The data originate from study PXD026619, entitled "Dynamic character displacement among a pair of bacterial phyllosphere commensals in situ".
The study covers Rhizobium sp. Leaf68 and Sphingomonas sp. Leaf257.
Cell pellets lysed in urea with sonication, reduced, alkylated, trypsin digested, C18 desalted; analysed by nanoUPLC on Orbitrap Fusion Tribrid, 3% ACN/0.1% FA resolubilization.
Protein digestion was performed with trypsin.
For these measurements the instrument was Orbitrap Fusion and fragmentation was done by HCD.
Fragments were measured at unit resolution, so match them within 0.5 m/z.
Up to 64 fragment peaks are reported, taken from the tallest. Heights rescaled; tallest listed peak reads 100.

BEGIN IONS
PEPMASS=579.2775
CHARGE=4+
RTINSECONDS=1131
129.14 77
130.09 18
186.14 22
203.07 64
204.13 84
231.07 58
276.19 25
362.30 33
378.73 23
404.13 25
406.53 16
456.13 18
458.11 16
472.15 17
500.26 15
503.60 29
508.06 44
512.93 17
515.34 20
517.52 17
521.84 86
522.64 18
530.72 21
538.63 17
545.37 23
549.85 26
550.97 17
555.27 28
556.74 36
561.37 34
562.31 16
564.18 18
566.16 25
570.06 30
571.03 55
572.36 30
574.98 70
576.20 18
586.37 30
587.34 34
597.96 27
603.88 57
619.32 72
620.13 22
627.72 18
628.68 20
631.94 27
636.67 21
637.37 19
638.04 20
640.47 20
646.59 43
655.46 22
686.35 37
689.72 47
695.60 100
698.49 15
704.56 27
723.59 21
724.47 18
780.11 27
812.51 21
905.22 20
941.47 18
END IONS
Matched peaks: y19³⁺ 695.60; b9²⁺ 521.84; y2 204.13; y1-H2O 129.14; y7 619.32; precursor-H2O⁴⁺ 574.98; a2 203.07; b2 231.07; y17³⁺ 603.88; y18³⁺ 646.59; y13²⁺ 686.35; y11²⁺ 572.36; b10²⁺ 586.37; b19³⁺ 704.56; b13²⁺ 780.11; y4 404.13; b14³⁺ 566.16; y8²⁺ 378.73; y7 isotope 620.13; y2-H2O 186.14; b20³⁺ 723.59; y15²⁺ 812.51; y12²⁺ 636.67; y17²⁺ or b16²⁺ 905.22; b8²⁺ 472.15; y13³⁺ 458.11
Peptide: TEFKKGDHVEWNSHGGTAEGK [99%]
Theoretical neutral mass: 2313.0774 Da
Bond coverage: 12 of 20
Precursor neutral mass: 2313.081 Da